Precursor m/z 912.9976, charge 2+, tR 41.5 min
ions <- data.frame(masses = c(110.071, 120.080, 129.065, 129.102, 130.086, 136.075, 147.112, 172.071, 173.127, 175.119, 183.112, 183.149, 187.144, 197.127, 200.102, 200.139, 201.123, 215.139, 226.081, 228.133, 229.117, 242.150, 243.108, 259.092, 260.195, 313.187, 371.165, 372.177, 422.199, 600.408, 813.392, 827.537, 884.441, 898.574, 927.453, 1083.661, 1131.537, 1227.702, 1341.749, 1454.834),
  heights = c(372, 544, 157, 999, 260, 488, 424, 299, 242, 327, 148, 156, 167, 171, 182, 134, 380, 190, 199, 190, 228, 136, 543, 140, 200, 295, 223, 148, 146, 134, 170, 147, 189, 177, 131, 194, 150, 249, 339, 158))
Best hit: NGAQLNGSGQANLNLLLK
Reliability: confident, 99%
Formula: C77H133N25O26
Monoisotopic mass: 1823.9854 Da
Cleavages seen: 11 of 17
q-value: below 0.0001
Stretches of unproven order: N1-G2, G7-S8, G9-Q10, N12-L13, N14-L16
Labelled peaks:
129.102 y1-H2O
130.086 y1-NH3
147.112 y1
172.071 b2
226.081 b3-NH3
243.108 b3
260.195 y2
313.187 int(AQL)
371.165 b4
600.408 y5
827.537 y7
898.574 y8
1083.661 y10
1227.702 y12
1341.749 y13
1454.834 y14

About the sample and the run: enzyme=trypsin. Instrument: Orbitrap Exploris 480 (fragmentation by HCD).